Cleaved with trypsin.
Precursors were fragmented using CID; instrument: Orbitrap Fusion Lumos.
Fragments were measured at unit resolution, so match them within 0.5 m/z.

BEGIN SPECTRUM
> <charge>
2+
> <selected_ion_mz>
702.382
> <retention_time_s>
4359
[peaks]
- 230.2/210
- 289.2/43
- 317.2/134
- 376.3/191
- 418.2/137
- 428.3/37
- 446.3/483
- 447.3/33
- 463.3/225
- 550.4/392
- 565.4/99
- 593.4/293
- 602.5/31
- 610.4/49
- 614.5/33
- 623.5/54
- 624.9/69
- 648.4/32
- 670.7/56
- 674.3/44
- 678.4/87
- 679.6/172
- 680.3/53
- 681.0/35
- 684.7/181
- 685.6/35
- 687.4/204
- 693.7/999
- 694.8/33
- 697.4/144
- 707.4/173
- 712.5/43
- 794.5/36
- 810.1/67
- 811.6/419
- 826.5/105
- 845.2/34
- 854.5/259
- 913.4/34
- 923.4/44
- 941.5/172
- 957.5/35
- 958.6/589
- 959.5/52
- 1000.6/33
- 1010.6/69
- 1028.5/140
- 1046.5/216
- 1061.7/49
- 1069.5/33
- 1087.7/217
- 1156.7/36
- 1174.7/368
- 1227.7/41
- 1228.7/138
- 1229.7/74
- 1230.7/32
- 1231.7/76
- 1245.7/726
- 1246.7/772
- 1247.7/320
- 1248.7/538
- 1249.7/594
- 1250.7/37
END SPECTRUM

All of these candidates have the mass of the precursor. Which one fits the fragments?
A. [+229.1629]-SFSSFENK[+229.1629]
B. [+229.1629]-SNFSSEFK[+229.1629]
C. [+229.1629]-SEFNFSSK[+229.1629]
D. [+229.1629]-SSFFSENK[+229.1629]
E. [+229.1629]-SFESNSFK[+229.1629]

Candidate C.

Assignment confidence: confident, 99%
Labelled peaks: y1 at 376.3, y2 at 463.3, y3 at 550.4, y4 at 697.4, y5 at 811.6, y6 at 958.6, y7 at 1087.7, b1 at 317.2, b2 at 446.3, b3 at 593.4, b4 at 707.4, b5 at 854.5, b6 at 941.5, b7 at 1028.5, y5-NH3 at 794.5, y7-H2O at 1069.5, b2-H2O at 428.3, b6-H2O at 923.4, b7-H2O at 1010.6, a1 at 289.2, a2 at 418.2, a3 at 565.4, a5 at 826.5, a7 at 1000.6, p-H2O++ at 693.7, b2 M+1 at 447.3, y6 M+1 at 959.5